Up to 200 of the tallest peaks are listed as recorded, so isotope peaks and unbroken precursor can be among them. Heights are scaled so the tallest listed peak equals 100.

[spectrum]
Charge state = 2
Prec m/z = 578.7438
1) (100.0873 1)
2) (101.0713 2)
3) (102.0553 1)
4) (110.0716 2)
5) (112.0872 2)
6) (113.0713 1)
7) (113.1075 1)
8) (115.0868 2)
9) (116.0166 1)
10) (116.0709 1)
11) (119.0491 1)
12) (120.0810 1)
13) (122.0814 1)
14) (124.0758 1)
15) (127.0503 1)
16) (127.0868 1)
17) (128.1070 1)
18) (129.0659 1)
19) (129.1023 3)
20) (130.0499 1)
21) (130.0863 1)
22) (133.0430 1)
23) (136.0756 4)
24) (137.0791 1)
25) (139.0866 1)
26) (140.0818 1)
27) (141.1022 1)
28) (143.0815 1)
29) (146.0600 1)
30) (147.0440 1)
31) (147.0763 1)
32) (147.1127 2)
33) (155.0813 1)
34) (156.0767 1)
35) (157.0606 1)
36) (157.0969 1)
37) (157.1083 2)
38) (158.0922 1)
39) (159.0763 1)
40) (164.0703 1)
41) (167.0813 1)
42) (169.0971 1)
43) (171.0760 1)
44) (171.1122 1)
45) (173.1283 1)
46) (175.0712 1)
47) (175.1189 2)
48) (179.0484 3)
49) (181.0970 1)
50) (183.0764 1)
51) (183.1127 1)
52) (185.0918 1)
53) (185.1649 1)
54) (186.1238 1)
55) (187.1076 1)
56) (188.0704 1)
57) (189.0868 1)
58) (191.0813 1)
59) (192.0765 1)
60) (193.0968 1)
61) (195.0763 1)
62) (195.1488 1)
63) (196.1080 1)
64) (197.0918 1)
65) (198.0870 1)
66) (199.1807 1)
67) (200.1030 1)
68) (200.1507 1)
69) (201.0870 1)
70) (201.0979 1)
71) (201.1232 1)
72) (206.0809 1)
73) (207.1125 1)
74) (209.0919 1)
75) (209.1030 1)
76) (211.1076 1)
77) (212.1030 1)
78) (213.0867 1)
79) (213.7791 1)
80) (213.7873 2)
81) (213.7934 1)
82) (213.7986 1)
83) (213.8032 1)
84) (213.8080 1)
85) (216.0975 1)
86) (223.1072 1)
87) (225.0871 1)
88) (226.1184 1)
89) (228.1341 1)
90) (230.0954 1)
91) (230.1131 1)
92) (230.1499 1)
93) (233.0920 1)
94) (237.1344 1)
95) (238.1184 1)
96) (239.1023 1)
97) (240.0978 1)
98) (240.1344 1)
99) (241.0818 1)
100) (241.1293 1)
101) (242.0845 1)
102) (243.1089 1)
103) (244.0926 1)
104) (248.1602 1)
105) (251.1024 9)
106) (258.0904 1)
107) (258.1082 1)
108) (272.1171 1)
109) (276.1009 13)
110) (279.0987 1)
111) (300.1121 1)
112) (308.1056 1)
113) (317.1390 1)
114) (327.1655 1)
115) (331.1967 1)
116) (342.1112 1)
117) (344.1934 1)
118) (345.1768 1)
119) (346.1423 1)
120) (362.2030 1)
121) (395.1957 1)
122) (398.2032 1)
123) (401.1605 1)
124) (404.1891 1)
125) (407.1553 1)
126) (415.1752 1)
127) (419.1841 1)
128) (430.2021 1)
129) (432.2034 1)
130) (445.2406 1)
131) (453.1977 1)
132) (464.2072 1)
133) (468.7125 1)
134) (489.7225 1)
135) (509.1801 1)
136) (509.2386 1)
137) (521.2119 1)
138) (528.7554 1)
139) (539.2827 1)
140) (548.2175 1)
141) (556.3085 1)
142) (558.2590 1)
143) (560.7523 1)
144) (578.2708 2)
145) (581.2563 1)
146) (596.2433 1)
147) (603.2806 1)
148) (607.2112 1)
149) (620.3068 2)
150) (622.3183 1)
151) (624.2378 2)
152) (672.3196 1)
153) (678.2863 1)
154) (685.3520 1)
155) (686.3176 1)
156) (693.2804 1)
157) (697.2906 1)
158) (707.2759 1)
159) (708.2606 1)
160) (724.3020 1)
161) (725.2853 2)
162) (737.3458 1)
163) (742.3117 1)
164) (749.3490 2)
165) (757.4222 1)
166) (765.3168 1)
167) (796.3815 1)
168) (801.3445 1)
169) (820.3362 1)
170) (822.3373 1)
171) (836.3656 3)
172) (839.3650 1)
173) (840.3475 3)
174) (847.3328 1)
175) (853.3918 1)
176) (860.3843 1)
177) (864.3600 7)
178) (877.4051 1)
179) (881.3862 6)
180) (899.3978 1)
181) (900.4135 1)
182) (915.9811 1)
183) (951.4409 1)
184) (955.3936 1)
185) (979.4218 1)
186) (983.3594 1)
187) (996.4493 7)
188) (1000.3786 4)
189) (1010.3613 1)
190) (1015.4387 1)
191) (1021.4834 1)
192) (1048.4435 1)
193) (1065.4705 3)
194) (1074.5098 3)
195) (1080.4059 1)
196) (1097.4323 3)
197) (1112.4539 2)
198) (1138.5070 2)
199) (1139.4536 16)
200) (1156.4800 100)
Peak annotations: {"112.0872": "immonium R-NH3", "120.0810": "immonium F", "133.0430": "immonium C(cam)", "179.0484": "y1+", "258.0904": "y2-H2O+", "276.1009": "y2+", "300.1121": "b2-NH3+", "317.1390": "b2+", "415.1752": "y3-NH3+", "432.2034": "y3+", "464.2072": "b3+", "489.7225": "b7++", "596.2433": "a4+", "607.2112": "b4-NH3+", "624.2378": "b4+", "693.2804": "y5+", "697.2906": "a5+", "707.2759": "b5-H2O+", "708.2606": "b5-NH3+", "725.2853": "b5+", "822.3373": "y6-H2O+", "840.3475": "y6+", "853.3918": "a6+", "864.3600": "b6-NH3+", "881.3862": "b6+", "983.3594": "y7-NH3+", "1000.3786": "y7+", "1156.4800": "p+"}
Peptide call: RC(cam)FC(cam)TRPC(cam)
Chance of being right: 0.99
Mods: carbamidomethylation on C2, carbamidomethylation on C4 and carbamidomethylation on C8; Formula: C45H73N17O13S3; Theoretical neutral mass: 1155.4736 Da; Precursor mass error: -0.5 ppm; Explained intensity: 53%; Backbone bonds with an ion: 7 of 7; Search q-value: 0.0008; Precursor neutral mass: 1155.473 Da; Order not fixed by the main ion series: none

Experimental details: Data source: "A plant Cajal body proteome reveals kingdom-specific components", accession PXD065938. This one is from Nicotiana benthamiana. Experimental condition: material: leaf; extract: streptavidin-enriched biotinylated proteins; treatment: biotin labelling; method: Q Exactive HF, top7; pooled peak list. The digestion used trypsin. Multiply charged fragments may be listed at their singly charged m/z, since the data were charge-deconvoluted.